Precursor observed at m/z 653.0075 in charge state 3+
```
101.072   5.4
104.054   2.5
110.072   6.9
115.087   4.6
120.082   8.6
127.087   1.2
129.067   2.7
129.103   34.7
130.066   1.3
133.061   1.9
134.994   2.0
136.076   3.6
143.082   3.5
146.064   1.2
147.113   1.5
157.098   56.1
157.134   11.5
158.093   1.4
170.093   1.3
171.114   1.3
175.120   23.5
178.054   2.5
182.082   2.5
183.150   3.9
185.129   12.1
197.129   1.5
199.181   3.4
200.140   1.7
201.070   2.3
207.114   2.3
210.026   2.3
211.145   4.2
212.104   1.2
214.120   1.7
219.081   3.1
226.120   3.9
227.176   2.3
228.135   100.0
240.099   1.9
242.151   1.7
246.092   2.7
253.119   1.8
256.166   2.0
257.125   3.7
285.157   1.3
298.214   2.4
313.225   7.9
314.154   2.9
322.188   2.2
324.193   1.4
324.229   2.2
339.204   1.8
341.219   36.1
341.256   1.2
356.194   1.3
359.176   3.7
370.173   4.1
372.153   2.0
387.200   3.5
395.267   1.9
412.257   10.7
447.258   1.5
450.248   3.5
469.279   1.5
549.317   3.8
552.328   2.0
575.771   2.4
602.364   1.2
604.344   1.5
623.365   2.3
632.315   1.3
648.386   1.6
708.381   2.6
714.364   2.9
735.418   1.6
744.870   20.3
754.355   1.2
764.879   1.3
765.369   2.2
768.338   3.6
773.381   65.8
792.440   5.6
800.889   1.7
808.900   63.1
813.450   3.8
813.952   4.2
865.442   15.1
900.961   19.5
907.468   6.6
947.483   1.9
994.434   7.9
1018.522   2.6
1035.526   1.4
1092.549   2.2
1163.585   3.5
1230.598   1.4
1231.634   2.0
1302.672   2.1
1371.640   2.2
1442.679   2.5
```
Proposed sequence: (+43.01)-LALAGPQLRPEMSYPDR
Posterior probability: 99%
Mods: carbamylation on the N-terminus | Elemental formula: C85H137N25O26S | Monoisotopic mass: 1955.9887 Da | Organism: Homo sapiens | Neutral mass: 1956.001 Da | Residues the ladder does not order: P6-Q7, P10-E11, M12-Y14, P15-D16
Assignments: {"101.07": "imm(Q)", "104.05": "imm(M)", "129.07": "internal AG", "129.10": "a(1)", "136.08": "imm(Y)", "157.10": "b(1)", "157.13": "internal AL-CO", "158.09": "y(1)-NH3", "175.12": "y(1)", "185.13": "internal AL", "200.14": "a(2)", "201.07": "internal MS-H2O", "219.08": "internal MS", "226.12": "internal PQ", "228.14": "b(2)", "242.15": "internal QL", "256.17": "internal ALA", "313.23": "a(3)", "339.20": "internal PQL", "341.22": "b(3)", "370.17": "y(3)-NH3", "387.20": "y(3)", "412.26": "b(4)", "469.28": "b(5)", "575.77": "y(9) 2+", "632.32": "y(10) 2+", "744.87": "y(12) 2+", "768.34": "y(6)", "773.38": "y(13) 2+", "808.90": "y(14) 2+", "865.44": "y(15) 2+", "900.96": "y(16) 2+", "994.43": "y(8)"}

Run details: The analysed material came from Homo sapiens. Sample conditions: strain: U2OS; material: cells; method: Q Exactive HF; fraction: F2. The protein sample was treated with trypsin for digestion. The fragments were produced by HCD.